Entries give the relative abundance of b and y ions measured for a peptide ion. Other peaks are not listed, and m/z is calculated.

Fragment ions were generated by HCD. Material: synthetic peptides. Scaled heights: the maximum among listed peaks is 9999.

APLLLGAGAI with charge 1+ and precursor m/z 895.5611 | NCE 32
> 132.102:300 <y1>
> 169.097:2400 <b2>
> 203.139:500 <y2>
> 260.160:800 <y3>
> 282.181:9999 <b3>
> 331.198:400 <y4>
> 388.219:1000 <y5>
> 395.265:9701 <b4>
> 501.303:1800 <y6>
> 508.349:3401 <b5>
> 565.371:3601 <b6>
> 614.387:500 <y7>
> 636.408:1999 <b7>
> 693.429:2099 <b8>
> 764.466:900 <b9>
> 824.524:400 <y9>

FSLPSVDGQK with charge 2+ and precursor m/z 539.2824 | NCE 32
> 147.113:300 <y1>
> 235.108:1999 <b2>
> 332.193:1300 <y3>
> 365.690:3798 <y7 2+>
> 422.232:700 <y8 2+>
> 447.220:700 <y4>
> 546.288:500 <y5>
> 633.320:1300 <y6>
> 730.373:9999 <y7>
> 843.457:900 <y8>
> 930.489:800 <y9>

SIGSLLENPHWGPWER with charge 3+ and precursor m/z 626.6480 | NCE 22
> 201.123:1899 <b2>
> 258.145:300 <b3>
> 345.177:200 <b4>
> 458.261:200 <b5>
> 532.757:200 <y8 2+>
> 589.778:200 <y9 2+>
> 644.315:200 <y5>
> 654.299:700 <y10 2+>
> 710.841:1500 <y11 2+>
> 767.383:900 <y12 2+>
> 810.900:700 <y13 2+>
> 830.394:400 <y6>
> 839.410:9999 <y14 2+>
> 1064.506:100 <y8>

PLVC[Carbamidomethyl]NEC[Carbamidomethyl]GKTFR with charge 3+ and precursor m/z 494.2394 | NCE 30
> 175.119:600 <y1>
> 211.144:2900 <b2>
> 310.213:400 <b3>
> 322.187:400 <y2>
> 384.695:600 <y6 2+>
> 423.235:1899 <y3>
> 470.243:100 <b4>
> 506.237:1200 <y8 2+>
> 551.330:300 <y4>
> 584.286:300 <b5>
> 586.253:7900 <y9 2+>
> 608.352:1600 <y5>
> 635.787:9999 <y10 2+>
> 692.329:5200 <y11 2+>
> 713.329:300 <b6>
> 768.382:1800 <y6>
> 897.425:900 <y7>
> 1011.468:1999 <y8>
> 1171.498:1000 <y9>

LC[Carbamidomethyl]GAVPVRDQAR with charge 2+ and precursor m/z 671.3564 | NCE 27
> 175.119:4299 <y1>
> 274.122:1200 <b2>
> 331.143:900 <b3>
> 374.215:9999 <y3>
> 402.181:2600 <b4>
> 421.236:1200 <y7 2+>
> 501.249:1500 <b5>
> 534.799:1800 <y10 2+>
> 614.814:1200 <y11 2+>
> 841.464:1100 <y7>
> 853.471:900 <b8>
> 968.498:7797 <b9>
> 1167.594:1800 <b11>